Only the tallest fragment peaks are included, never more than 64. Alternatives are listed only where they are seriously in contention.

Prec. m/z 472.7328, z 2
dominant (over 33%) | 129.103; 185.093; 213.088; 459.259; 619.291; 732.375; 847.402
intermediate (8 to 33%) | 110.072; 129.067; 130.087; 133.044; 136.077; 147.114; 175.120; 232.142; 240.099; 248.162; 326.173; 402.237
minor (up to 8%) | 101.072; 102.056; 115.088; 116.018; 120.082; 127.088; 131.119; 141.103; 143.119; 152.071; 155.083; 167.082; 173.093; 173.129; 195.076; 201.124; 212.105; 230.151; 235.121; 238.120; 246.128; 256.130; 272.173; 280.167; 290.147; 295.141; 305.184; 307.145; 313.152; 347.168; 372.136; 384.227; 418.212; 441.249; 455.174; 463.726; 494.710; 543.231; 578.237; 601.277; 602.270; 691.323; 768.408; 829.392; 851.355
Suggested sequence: PDIC[Carbamidomethyl]GPGTK
Confidence: 99%
Mass error: +8.2 ppm
Backbone bonds with an ion: 8 of 8
Source protein: Calreticulin (CALR, P27797)
Position in protein: 134-142
Precursor neutral mass: 943.451 Da
Residues whose order the peaks leave open: none
Assigned peaks:
  213.09 b2+
  847.40 y8+
  185.09 a2+
  619.29 y6+
  732.38 y7+
  459.26 y5+
  129.10 y1-H2O+
  402.24 y4+
  147.11 y1+
  130.09 y1-NH3+
  133.04 imm(C(cam))
  326.17 b3+
  248.16 y2+
  441.25 y5-H2O+
  155.08 int. GP
  602.27 y6-NH3+
  305.18 y3+
  313.15 int. GPGT
  384.23 y4-H2O+
  212.11 int. GPG
  601.28 y6-H2O+
  829.39 y8-H2O+
  238.12 int. PGT-H2O
  256.13 int. PGT
  543.23 b5+
  230.15 y2-H2O+
  127.09 int. GP-CO
  463.73 p-H2O++
  372.14 int. C[Carbamidomethyl]GPG
  195.08 b2-H2O+

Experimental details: The sample originates from Homo sapiens. Fragmented by HCD.